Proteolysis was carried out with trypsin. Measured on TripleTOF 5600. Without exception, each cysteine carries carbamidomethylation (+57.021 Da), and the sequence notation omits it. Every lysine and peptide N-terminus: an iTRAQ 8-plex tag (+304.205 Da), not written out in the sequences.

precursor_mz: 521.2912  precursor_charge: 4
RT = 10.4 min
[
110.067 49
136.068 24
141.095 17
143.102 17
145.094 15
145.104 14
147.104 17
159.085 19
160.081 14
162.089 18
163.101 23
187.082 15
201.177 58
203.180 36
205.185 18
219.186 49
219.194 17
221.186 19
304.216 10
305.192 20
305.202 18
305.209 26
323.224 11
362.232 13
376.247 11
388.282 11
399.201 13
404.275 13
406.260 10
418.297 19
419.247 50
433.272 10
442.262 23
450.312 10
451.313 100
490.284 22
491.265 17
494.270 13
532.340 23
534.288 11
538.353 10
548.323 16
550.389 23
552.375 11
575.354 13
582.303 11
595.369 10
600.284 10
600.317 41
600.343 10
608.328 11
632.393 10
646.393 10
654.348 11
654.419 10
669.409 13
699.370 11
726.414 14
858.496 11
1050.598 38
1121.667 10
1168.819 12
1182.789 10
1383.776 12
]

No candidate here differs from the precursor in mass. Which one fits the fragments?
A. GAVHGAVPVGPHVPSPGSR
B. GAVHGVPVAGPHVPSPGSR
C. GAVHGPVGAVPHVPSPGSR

Candidate C. Series b and y, matched ions: 8 for A, 8 for B and 10 for C.

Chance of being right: 99%
Ion assignments: 600.317: y6 | 699.370: y7 +V | 362.232: b1 +G | 433.272: b2 +A | 532.340: b3 +V | 669.409: b4 +H | 726.414: b5 +G | 490.284: b8++ +PVG | 1050.598: b9 +A | 1383.776: b12 +VPH | 399.201: y4-NH3 | 582.303: y6-H2O